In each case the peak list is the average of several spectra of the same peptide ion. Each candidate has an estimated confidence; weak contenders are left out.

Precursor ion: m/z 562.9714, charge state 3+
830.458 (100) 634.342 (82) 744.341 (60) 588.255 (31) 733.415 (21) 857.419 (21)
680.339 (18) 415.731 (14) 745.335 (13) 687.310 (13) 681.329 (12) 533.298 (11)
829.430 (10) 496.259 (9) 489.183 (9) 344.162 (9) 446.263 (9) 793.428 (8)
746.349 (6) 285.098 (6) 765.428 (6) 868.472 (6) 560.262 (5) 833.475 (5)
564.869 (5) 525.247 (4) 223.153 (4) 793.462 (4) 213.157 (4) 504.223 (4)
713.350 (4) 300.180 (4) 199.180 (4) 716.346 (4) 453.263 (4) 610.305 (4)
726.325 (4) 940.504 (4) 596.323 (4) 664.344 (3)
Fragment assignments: y4 = 446.263 | y5 +S = 533.298 | y6 +T = 634.342 | y7 +V = 733.415 | y8 +P = 830.458 | y8 2+ = 415.731 | b2 +HM[Oxidation] = 285.098 | b4 +FG = 489.183 | b5 +V = 588.255 | b6 +V = 687.310 | b6 2+ = 344.162 | b7 +G = 744.341 | b8 +I = 857.419 | b14 2+ = 713.350 | b7-CH4SO = 680.339 | b7-H2O = 726.325 | b8-CH4SO = 793.428 | a5 = 560.262 | a7 = 716.346 | a8 = 829.430 | b7 iso1 = 745.335 | b7 iso2 = 746.349
Candidate peptides:
1. HM[Oxidation]FGVVGIPVTSLASR | 99%
Mods: oxidation on M2 | Explained intensity: 84% | Cleavages seen: 11 of 15

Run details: The biological material was derived from Zea mays. Frag. method: CID.